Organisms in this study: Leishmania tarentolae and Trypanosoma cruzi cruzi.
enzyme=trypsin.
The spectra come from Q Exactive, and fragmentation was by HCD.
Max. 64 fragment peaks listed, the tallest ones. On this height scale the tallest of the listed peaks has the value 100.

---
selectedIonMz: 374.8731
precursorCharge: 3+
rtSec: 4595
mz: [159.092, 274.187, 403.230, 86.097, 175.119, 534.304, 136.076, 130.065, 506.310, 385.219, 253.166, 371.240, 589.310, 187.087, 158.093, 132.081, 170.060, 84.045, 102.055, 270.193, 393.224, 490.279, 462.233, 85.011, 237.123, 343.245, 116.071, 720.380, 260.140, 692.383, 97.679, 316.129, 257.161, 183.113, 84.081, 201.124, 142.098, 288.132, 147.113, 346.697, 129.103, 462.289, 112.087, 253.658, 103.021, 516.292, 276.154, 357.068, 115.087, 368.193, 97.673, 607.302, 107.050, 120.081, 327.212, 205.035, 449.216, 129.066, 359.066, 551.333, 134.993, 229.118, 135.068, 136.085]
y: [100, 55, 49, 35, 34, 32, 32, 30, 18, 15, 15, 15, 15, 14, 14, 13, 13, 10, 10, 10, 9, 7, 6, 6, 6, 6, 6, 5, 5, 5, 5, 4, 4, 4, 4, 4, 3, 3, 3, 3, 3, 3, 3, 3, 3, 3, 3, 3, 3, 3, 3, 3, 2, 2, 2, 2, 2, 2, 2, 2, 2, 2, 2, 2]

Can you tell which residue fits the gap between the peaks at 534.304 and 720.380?
The gap comes to 186.076. The residue that fits is tryptophan (W), residue mass 186.079.

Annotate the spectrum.
W immonium = 159.092; y(2) = 274.187; y(3) = 403.230; L/I immonium = 86.097; y(1) = 175.119; b(4) = 534.304; Y immonium = 136.076; a(4) = 506.310; y(3)-H2O = 385.219; b(2)-NH3 = 253.166; b(3) = 371.240; y(4) = 589.310; y(1)-NH3 = 158.093; E-H2O immonium = 84.045; E immonium = 102.055; b(2) = 270.193; a(3) = 343.245; b(5) = 720.380; int. WE = 316.129; y(2)-NH3 = 257.161; int. EV-CO = 201.124; int. WE-CO = 288.132; R-NH3 immonium = 112.087; b(4)-H2O = 516.292; int. RTYW = 607.302; int. EV = 229.118

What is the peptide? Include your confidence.
IRTYWEVR
Confidence: 99%

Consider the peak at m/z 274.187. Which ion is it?
The ion y(2) accounts for m/z 274.187: the last 2 residues (VR), charge 1+.

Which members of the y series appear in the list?
y1, y2, y3 and y4.

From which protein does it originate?
Uncharacterized protein (LtaPh_2719700, A0A640KKQ5, Leishmania tarentolae), residues 1183 to 1190 (shared; other genes: 4).